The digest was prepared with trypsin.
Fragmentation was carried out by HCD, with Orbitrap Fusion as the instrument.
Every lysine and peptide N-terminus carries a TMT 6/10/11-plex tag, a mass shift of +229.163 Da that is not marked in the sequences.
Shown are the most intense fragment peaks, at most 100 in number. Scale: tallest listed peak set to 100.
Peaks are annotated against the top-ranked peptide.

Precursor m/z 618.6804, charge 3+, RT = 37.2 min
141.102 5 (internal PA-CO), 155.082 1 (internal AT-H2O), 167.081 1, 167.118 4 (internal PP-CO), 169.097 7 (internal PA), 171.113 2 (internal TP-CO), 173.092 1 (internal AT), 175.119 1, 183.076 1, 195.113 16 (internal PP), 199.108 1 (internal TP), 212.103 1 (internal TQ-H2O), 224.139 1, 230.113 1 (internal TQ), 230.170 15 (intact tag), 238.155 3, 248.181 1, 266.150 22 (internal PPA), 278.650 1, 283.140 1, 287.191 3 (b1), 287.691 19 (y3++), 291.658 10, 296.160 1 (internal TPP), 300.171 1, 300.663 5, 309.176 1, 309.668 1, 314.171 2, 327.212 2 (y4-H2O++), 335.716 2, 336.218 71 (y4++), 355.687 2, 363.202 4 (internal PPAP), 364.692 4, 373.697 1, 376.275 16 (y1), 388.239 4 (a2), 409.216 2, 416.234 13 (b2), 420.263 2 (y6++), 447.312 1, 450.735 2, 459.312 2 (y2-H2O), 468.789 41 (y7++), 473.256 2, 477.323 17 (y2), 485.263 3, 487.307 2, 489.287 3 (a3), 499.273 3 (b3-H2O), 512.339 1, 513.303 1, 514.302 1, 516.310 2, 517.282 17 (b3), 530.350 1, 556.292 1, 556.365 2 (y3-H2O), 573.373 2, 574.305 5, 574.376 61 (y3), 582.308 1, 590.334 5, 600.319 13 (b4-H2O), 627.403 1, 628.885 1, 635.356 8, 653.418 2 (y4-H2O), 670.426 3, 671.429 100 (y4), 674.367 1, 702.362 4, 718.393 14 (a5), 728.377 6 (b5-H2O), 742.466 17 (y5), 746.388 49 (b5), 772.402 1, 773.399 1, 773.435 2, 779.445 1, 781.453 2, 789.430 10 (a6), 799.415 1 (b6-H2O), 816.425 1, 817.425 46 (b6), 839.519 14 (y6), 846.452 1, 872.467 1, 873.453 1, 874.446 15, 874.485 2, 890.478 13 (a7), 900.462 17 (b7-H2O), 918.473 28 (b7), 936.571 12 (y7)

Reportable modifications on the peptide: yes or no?
No modification to report.

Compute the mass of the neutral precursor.
Neutral mass: 1853.019 Da; formula: (m/z − 1.00728) × 3.

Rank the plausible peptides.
{"GETTQATPPAPPTK": 0.90}

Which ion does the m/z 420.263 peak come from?
That's y6++ at m/z 420.263, in other words the last 6 residues (PAPPTK), charge 2+.

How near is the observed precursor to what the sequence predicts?
m/z (calc) = 618.6840; error = -5.7 ppm.

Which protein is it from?
Caprin homolog (Capr, Q9I7D3), residues 732 to 745.

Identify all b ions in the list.
b1, b2, b3, b5, b6 and b7.